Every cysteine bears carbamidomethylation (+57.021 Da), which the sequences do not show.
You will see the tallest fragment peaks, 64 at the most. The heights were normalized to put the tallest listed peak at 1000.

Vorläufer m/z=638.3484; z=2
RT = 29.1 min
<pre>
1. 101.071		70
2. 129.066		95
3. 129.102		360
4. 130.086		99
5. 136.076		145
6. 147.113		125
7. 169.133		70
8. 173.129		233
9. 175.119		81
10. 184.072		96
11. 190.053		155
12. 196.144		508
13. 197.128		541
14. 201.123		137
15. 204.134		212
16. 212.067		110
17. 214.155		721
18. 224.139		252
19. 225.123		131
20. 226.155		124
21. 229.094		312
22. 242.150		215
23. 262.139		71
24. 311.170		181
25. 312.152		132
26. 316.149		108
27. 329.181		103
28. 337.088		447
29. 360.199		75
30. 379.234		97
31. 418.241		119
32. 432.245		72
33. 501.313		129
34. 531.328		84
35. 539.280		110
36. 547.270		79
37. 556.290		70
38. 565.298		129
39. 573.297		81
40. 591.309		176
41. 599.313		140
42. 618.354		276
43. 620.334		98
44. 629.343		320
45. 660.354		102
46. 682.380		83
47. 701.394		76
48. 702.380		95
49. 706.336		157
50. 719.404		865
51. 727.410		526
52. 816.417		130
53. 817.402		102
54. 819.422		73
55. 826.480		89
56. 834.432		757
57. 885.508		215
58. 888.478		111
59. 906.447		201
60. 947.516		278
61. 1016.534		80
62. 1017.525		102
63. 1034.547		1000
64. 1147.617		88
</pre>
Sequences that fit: {"QLSLDTSIRDK": 0.99}
Elemental formula: C53H94N16O20
Calculated monoisotopic mass: 1274.6830 Da
Error: -0.6 ppm
Explained intensity: 58%
Precursor neutral mass: 1274.682 Da
Stretches of unproven order: Q1-L2
Interpreted peaks: y9 (1034.547), y6 (719.404), y7 (834.432), a2 (214.155), y1-18 (129.102), precursor-18(2+) (629.343), y8 (947.516), y5 (618.354), b2-18 (224.139), internal LS-28 (173.129), b2 (242.150), b3-18 (311.170), internal LS (201.123), b3-17 (312.152), b2-17 (225.123), y7-18 (816.417), b10(2+) (565.298), y1 (147.113), y3 (418.241), b5-18 (539.280), internal SLD (316.149), b3 (329.181), y7-17 (817.402), y9-17 (1017.525), y1-17 (130.086), y6-17 (702.380), y4 (531.328), y9-18 (1016.534), y6-18 (701.394), y2 (262.139), b10-18(2+) (556.290), a1 (101.071)

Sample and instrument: Experimental condition: run type: standard. MS2 fragmentation method: HCD. Sample: chemically synthesised peptides.